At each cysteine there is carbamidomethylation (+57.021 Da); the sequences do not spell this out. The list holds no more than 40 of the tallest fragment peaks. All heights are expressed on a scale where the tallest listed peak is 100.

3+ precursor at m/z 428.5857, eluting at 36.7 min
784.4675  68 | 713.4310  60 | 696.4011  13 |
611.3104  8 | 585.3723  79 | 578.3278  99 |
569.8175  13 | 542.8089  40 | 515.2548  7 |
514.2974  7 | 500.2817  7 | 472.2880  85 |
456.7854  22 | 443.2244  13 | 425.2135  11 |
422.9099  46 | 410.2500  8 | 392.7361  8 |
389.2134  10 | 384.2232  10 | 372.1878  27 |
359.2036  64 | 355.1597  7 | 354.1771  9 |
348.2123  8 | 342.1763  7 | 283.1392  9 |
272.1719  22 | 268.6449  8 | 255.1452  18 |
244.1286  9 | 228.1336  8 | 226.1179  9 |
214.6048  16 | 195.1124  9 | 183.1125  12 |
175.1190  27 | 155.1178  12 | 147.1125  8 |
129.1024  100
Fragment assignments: 175.1190 (y1), 183.1125 (b2-17), 228.1336 (y4-17^2+), 244.1286 (int(DK)), 255.1452 (y2-17), 272.1719 (y2), 342.1763 (y3-17), 348.2123 (y6-18^2+), 354.1771 (b4-18), 355.1597 (b4-17), 359.2036 (y3), 372.1878 (b4), 384.2232 (y7-17^2+), 392.7361 (y7^2+), 422.9099 (p-17^3+), 443.2244 (int(DKAQ)), 456.7854 (y8^2+), 472.2880 (y4), 500.2817 (b5), 514.2974 (y9^2+), 542.8089 (y10^2+), 569.8175 (y11-17^2+), 578.3278 (y11^2+), 585.3723 (y5), 696.4011 (y6-17), 713.4310 (y6), 784.4675 (y7)
Putative peptide: KAGDKAQLLSPR (confident)
Modifications: none | Chemical formula: C55H98N18O17 | Backbone bonds with an ion: 11 of 11 | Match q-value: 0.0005 | Protein: MAM and LDL-receptor class A domain-containing protein 1 (MALRD1, A0A2B4S394) | Residues whose order the peaks leave open: none

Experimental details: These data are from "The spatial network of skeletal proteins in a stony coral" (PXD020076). The biological source of the sample is Stylophora pistillata. The study maps spatial protein–protein interactions among the organic matrix proteins embedded in the skeleton of the stony coral Stylophora pistillata. Cleaned, powdered skeleton was chemically cross-linked with BS3, then decalcified in EDTA, giving EDTA-soluble and EDTA-insoluble protein fractions. Cross-linked peptides were identified by tandem mass spectrometry to build interaction networks. Experimental condition: material: skeleton (cleaned skeletal powder); treatment: BS3 cross-linking; extract: EDTA-soluble skeletal organic matrix. Digestion protease: trypsin. The instrument was Q Exactive HF.